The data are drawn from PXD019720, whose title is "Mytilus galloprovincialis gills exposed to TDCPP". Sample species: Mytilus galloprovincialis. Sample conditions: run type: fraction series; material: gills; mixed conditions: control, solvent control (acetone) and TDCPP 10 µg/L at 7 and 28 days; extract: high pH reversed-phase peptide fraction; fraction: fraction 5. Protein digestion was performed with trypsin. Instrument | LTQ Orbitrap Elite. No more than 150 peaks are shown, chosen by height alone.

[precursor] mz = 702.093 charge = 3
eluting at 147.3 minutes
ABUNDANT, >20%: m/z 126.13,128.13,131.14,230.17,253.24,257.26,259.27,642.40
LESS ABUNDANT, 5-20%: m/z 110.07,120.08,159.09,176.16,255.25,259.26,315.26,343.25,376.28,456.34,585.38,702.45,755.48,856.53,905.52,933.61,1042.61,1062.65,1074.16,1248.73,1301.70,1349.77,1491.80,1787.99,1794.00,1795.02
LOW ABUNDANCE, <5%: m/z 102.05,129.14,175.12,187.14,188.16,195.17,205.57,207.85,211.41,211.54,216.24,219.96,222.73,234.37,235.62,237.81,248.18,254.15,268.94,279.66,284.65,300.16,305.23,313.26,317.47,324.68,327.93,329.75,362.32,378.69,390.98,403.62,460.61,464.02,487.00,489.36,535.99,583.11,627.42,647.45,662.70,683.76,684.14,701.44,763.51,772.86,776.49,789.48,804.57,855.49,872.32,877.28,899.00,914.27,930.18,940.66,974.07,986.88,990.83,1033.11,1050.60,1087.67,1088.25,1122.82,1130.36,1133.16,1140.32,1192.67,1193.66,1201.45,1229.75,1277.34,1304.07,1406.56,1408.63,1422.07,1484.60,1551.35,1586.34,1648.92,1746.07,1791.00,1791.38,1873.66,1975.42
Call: (tmt)-ILEGITWEEAK(tmt)K(tmt)
Match probability: 99%
Modified residues: a TMT 6/10/11-plex tag on the N-terminus, a TMT 6/10/11-plex tag on K11 and a TMT 6/10/11-plex tag on K12 | Molecular formula: C89[13C]12H165N18[15N]3O26 | Explained intensity: 43% | Bonds covered: 10 of 11 | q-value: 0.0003 | Taxon: Mytilus galloprovincialis | Observed mass: 2103.257 Da
Assigned peaks:
102.05 → imm. E
126.13 → tag reporter
128.13 → tag reporter
129.14 → tag reporter
131.14 → tag reporter
159.09 → imm. W
230.17 → intact tag
300.16 → int. LEG
315.26 → a1
343.25 → b1
376.28 → y1
456.34 → b2
585.38 → b3
642.40 → b4
755.48 → b5
804.57 → y3
856.53 → b6
933.61 → y4
1042.61 → b7
1062.65 → y5
1248.73 → y6
1349.77 → y7
1648.92 → y10